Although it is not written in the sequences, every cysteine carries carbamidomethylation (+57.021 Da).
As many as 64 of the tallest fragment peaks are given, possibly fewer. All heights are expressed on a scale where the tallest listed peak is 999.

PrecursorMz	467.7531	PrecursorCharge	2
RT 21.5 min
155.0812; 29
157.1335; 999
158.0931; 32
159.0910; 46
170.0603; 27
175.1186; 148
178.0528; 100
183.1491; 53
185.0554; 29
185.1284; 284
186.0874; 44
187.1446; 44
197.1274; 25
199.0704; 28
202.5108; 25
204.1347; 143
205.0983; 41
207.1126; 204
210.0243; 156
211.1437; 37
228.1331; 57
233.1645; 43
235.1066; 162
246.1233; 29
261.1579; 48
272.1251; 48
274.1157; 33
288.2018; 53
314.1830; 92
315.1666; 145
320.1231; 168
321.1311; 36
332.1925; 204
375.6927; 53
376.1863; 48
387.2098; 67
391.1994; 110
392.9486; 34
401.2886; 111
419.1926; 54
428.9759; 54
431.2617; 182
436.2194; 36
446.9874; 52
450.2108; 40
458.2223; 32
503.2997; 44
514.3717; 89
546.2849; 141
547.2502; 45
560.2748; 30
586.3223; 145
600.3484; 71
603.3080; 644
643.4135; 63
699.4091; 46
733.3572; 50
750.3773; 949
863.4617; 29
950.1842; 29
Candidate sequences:
- ALFGDVQGK | confident
PTMs: none
Precursor mass error: -0.4 ppm
Bond coverage: 7 of 8
Observed mass: 933.492 Da
Residues whose order the peaks leave open: G8-K9
Peak identities: {"y2": 204.1347, "y4": 431.2617, "y5": 546.2849, "y7": 750.3773, "y7 2+": 375.6927, "y8": 863.4617, "b2": 185.1284, "b3": 332.1925, "b6": 603.3080, "y3-NH3": 315.1666, "y7-NH3": 733.3572, "b3-H2O": 314.1830, "a2": 157.1335, "int QG-CO": 158.0931, "int QG": 186.0874, "int FG": 205.0983, "int VQ": 228.1331, "int LF-CO": 233.1645, "int LF": 261.1579, "int GDV": 272.1251, "int FGD": 320.1231, "int FGDV": 419.1926}

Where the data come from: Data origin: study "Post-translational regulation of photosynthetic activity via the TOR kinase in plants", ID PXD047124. The sample was prepared from Nicotiana benthamiana. Conditions of this sample: material: leaf; treatment: biotin labelling; time: 30 min; extract: streptavidin enrichment of biotinylated proteins. The proteins had been digested by trypsin. Run on Q Exactive, fragmented with HCD.